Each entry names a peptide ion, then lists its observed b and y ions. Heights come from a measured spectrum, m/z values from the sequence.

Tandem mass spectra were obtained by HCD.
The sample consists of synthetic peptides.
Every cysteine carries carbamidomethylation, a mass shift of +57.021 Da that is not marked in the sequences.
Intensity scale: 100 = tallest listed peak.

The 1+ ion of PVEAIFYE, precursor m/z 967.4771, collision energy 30
197.128 25 b2
311.124 7 y2
326.171 41 b3
397.208 100 b4
458.192 2 y3
510.292 24 b5
657.361 11 b6

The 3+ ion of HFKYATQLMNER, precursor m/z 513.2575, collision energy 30
175.119 15 y1
275.126 4 y4++
285.135 16 b2
304.162 7 y2
324.169 6 b5++
331.668 3 y5++
374.692 8 b6++
413.230 4 b3
418.204 37 y3
438.722 8 b7++
446.221 3 y7++
495.264 6 b8++
549.245 100 y4
576.293 4 b4
627.319 8 y10++
647.330 9 b5
662.329 89 y5
700.853 7 y11++
748.378 4 b6
790.388 27 y6
876.436 6 b7
891.435 11 y7
962.472 5 y8
1125.536 7 y9

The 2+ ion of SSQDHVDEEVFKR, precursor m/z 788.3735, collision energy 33
175.071 4 b2
175.119 44 y1
303.130 2 b3
303.214 8 y2
418.157 8 b4
450.282 18 y3
549.351 17 y4
555.216 44 b5
579.799 60 y9++
637.312 18 y10++
654.284 25 b6
678.393 17 y5
701.341 11 y11++
744.857 15 y12++
769.311 17 b7
807.436 39 y6
898.354 8 b8
922.463 100 y7
1021.531 71 y8
1027.396 12 b9
1126.465 10 b10
1158.590 27 y9
1273.617 20 y10
1401.628 6 b12

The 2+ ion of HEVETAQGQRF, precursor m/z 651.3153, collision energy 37
267.109 87 b2
366.177 13 b3
507.267 9 y4
635.326 8 y5
706.363 12 y6
807.411 32 y7
936.453 46 y8
1035.522 100 y9
1164.564 63 y10

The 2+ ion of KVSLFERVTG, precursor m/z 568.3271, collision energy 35
177.087 5 y2
228.171 16 b2
315.203 3 b3
430.753 3 b7++
432.257 10 y4
561.299 9 y5
708.367 22 y6
821.452 14 y7
908.484 100 y8
1007.552 31 y9